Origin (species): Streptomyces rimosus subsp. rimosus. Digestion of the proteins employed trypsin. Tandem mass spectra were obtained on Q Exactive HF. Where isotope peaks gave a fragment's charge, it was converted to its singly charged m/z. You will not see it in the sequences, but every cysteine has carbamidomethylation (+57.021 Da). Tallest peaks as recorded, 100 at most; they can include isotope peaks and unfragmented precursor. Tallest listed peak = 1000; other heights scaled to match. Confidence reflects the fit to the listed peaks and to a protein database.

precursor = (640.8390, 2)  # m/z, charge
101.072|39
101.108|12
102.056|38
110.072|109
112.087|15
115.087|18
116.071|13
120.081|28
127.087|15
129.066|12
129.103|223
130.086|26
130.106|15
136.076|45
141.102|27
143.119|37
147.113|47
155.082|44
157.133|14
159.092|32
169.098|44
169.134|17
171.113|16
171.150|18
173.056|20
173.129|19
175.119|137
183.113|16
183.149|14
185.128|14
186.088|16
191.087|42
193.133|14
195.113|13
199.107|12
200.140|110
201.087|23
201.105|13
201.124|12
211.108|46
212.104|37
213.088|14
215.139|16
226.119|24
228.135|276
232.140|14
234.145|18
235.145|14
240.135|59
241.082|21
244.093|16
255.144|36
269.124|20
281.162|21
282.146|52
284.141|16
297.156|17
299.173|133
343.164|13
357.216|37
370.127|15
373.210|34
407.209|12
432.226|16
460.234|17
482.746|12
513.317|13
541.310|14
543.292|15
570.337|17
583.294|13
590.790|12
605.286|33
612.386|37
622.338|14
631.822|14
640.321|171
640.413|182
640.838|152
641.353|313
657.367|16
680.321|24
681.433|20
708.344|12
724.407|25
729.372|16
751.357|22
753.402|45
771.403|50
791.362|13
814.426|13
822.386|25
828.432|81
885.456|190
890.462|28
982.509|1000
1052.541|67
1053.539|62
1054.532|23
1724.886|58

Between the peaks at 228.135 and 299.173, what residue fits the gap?
Measured gap 71.038 versus residue mass 71.037: a match to alanine (A).

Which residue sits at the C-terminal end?
Arginine, symbol R.

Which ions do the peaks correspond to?
101.072,imm. Q
112.087,imm. R-NH3
127.087,int PG-CO
141.102,int AP-CO
155.082,int PG
157.133,int LA-CO
169.098,int AP
175.119,y1
185.128,int LA
200.140,a2
211.108,b2-NH3
212.104,int PGG
226.119,int PQ
228.135,b2
269.124,int PGGG
281.162,b3-H2O
282.146,b3-NH3
299.173,b3
513.317,y4
570.337,y5
640.838,precursor++
657.367,y6
753.402,y8-H2O
828.432,y9
885.456,y10
982.509,y11

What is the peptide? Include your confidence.
  NLAPGGGGSGPQLR - 99%

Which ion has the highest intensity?
For m/z 982.509, the assignment is y11: the last 11 residues (PGGGGSGPQLR), charge 1+.

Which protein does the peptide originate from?
HTH-type transcriptional repressor GlcR (glcR, A0ABY3YZD9), residues 280 to 293.